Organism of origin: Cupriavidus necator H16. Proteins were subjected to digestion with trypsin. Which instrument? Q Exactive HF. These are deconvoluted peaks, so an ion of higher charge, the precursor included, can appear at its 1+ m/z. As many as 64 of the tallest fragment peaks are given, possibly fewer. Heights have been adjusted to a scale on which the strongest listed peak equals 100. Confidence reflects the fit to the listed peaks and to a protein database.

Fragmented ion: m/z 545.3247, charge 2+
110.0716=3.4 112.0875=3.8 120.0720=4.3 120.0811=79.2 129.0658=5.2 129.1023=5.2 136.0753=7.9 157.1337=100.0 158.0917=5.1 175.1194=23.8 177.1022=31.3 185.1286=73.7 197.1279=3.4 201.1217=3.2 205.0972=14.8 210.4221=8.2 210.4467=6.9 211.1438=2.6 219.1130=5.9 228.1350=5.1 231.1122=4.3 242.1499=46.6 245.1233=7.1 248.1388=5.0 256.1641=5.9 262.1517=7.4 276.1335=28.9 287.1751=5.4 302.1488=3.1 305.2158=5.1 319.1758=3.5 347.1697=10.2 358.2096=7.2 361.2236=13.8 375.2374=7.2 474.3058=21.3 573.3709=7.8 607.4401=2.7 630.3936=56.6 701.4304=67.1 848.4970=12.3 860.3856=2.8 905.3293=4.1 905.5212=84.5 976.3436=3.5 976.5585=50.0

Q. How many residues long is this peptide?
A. A total of 11 residues.

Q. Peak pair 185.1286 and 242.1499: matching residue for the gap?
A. The separation is 57.0213, consistent with glycine (G) at residue mass 57.0215.

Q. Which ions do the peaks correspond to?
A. a(2)+ (157.1337) | y(9)+ (905.5212) | immonium F (120.0811) | b(2)+ (185.1286) | y(7)+ (701.4304) | y(6)+ (630.3936) | y(10)+ (976.5585) | b(3)+ (242.1499) | int(GF-CO) (177.1022) | int(AGF) (276.1335) | y(1)+ (175.1194) | y(4)+ (474.3058) | int(GF) (205.0972) | y(8)+ (848.4970) | int(AGFA) (347.1697) | y(5)+ (573.3709) | y(2)+ (262.1517) | y(3)+ (375.2374) | y(3)-NH3+ (358.2096) | y(2)-NH3+ (245.1233) | int(FA) (219.1130) | int(GVV) (256.1641) | int(AG) (129.0658) | int(AGV) (228.1350) | y(1)-NH3+ (158.0917) | immonium R-NH3 (112.0875) | int(LS) (201.1217)

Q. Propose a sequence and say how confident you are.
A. IAGFAGVVLSR - 99%

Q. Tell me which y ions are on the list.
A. y1, y2, y3, y4, y5, y6, y7, y8, y9 and y10.